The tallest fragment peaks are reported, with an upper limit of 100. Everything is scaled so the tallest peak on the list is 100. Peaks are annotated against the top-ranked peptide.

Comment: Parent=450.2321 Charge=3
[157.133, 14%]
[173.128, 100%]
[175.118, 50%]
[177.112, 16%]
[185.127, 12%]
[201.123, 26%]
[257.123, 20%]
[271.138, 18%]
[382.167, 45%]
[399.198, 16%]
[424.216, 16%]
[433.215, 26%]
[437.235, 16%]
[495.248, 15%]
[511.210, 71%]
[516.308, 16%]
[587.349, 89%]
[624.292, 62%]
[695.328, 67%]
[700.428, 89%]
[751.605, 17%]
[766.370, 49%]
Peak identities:
511.210,y5+
624.292,y6+ +I
695.328,y7+ +A
766.370,y8+ +A
271.138,b3+ +AAQ
399.198,b4+ +Q
382.167,b4-NH3+
495.248,b5-NH3+
157.133,int LA-CO
185.127,int LA
257.123,int QQ
Leading candidate: AAQQLAAAIEAAAQ + a sodium ion in place of a proton (+21.982 Da) (site open) - 40%
Measured neutral mass: 1347.674 Da

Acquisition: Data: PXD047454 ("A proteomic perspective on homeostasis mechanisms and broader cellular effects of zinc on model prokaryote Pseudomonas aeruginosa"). This one is from Pseudomonas aeruginosa PAO1. Digestion: trypsin. Note that the instrument was Q Exactive.